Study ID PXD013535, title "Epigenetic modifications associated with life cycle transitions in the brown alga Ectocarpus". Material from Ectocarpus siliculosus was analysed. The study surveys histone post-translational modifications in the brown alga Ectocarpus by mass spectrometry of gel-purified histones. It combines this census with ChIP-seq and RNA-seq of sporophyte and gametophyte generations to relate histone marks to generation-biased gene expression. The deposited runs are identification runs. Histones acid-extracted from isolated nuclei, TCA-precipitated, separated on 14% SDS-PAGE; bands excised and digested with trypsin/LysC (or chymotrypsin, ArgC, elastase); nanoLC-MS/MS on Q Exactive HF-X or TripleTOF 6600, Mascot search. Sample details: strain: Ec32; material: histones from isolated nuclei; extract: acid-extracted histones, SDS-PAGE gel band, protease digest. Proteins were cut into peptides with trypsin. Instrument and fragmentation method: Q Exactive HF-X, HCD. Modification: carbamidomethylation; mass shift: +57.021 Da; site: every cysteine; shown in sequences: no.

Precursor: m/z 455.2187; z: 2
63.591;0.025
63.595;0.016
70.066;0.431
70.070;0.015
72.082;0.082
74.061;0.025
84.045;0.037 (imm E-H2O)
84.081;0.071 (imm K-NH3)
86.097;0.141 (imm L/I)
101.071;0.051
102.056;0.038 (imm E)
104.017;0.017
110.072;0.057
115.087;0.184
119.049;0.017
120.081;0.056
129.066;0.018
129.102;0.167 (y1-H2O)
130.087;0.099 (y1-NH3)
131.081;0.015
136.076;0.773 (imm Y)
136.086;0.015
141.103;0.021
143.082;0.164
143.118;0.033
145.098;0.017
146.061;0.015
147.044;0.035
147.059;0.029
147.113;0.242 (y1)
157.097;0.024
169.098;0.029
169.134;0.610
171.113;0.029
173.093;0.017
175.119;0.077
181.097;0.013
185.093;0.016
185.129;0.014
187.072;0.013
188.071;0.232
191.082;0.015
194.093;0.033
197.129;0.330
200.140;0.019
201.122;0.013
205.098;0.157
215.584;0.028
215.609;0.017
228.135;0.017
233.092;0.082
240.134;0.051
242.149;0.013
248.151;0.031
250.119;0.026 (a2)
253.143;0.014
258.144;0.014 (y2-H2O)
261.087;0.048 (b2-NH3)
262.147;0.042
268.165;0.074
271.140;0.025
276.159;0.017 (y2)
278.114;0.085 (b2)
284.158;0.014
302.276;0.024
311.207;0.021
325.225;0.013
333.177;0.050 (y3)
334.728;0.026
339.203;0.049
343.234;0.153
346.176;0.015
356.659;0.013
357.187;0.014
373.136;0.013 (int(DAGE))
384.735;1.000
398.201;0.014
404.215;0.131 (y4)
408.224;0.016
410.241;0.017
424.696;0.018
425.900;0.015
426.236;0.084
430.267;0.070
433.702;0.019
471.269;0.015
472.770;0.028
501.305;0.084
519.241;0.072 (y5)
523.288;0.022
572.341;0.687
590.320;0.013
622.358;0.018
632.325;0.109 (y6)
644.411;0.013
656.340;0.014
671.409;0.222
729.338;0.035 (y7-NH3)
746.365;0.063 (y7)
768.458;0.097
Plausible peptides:
1. YNLDAGEK, probability 99%
Mods: none | Monoisotopic mass: 908.4240 Da | Intensity explained: 27% | Backbone bonds with an ion: 7 of 7 | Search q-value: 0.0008 | Taxon: Ectocarpus siliculosus | Observed mass: 908.423 Da | Peptide ends: one end was not made by the enzyme